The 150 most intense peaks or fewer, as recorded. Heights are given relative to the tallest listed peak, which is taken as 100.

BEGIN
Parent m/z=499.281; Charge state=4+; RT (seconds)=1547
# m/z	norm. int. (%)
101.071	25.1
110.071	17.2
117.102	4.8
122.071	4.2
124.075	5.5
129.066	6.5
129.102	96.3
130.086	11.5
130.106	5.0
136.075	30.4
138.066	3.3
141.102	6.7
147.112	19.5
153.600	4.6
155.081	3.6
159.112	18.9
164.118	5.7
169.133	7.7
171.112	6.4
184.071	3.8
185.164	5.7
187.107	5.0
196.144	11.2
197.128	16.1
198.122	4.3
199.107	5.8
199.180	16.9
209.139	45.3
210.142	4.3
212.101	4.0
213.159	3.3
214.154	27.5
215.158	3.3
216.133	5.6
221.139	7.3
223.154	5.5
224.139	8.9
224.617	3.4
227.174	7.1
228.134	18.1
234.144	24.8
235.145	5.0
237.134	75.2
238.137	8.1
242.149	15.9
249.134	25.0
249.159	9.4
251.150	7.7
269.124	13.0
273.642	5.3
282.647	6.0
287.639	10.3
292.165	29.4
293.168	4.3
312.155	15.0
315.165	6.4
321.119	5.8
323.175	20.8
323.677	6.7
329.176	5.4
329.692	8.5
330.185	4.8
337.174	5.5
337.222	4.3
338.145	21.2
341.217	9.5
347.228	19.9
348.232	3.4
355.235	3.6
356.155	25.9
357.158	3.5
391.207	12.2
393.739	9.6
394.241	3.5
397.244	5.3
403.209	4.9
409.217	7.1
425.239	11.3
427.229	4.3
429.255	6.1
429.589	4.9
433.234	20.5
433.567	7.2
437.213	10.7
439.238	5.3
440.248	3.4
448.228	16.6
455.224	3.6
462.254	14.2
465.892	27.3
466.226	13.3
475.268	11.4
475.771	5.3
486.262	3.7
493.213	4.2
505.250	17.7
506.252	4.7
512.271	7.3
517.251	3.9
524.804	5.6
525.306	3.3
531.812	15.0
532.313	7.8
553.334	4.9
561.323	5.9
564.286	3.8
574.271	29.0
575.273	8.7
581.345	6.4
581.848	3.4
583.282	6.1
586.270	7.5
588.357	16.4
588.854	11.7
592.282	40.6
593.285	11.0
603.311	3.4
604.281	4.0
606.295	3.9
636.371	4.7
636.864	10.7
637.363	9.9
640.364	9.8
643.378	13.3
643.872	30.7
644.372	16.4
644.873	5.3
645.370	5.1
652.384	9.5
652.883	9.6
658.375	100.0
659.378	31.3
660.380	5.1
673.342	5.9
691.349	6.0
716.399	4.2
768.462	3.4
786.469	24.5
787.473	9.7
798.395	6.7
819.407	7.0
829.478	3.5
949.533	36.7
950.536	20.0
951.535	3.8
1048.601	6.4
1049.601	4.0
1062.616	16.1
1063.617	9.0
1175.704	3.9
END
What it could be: none found
Neutral mass: 1993.095 Da

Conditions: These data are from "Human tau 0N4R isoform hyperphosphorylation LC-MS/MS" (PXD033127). Organism: Homo sapiens. Sample details: material: recombinant tau 0N4R protein; genotype: wild type tau; treatment: PKA then SAPK4 phosphorylation. Enzyme: trypsin. These spectra were measured on Q Exactive.